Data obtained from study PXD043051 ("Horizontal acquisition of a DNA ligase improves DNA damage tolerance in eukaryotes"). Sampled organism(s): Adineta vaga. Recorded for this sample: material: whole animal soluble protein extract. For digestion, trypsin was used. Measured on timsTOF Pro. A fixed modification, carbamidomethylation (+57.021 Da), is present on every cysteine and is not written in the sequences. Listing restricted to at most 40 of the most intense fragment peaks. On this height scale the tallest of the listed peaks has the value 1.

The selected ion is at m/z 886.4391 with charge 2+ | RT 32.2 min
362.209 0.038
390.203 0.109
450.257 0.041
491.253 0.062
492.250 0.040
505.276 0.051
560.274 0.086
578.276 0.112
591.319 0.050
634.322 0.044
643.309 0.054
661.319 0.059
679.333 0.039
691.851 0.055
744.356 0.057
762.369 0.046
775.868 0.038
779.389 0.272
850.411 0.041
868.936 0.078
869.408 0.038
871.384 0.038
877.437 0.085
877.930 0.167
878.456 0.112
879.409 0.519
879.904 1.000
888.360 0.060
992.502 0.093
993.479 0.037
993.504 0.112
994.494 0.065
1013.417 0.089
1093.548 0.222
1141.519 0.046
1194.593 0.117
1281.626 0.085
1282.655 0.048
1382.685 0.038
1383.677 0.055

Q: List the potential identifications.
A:
1. FLETSTTNVNTNTTTK (prob. 0.99)

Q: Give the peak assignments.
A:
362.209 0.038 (a3)
390.203 0.109 (b3)
450.257 0.041 (y4)
491.253 0.062 (b4)
492.250 0.040 (none)
505.276 0.051 (none)
560.274 0.086 (b5-H2O)
578.276 0.112 (b5)
591.319 0.050 (none)
634.322 0.044 (none)
643.309 0.054 (none)
661.319 0.059 (b6-H2O)
679.333 0.039 (b6)
691.851 0.055 (y13++)
744.356 0.057 (none)
762.369 0.046 (b7-H2O)
775.868 0.038 (none)
779.389 0.272 (y7)
850.411 0.041 (none)
868.936 0.078 (none)
869.408 0.038 (none)
871.384 0.038 (none)
877.437 0.085 (prec-H2O++)
877.930 0.167 (prec-NH3++)
878.456 0.112 (y8)
879.409 0.519 (none)
879.904 1.000 (none)
888.360 0.060 (none)
992.502 0.093 (y9)
993.479 0.037 (b9)
993.504 0.112 (y9 isotope)
994.494 0.065 (none)
1013.417 0.089 (none)
1093.548 0.222 (y10)
1141.519 0.046 (none)
1194.593 0.117 (y11)
1281.626 0.085 (y12)
1282.655 0.048 (none)
1382.685 0.038 (y13)
1383.677 0.055 (y13 isotope)

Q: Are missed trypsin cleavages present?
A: The peptide contains none.

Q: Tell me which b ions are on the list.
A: b3, b4, b5, b6 and b9.

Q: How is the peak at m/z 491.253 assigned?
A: The annotation at m/z 491.253 is b4, which stands for the first 4 residues (FLET), charge 1+.

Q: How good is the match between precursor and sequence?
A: The calculated m/z equals 886.4391; accordingly, the error equals 0.0 ppm.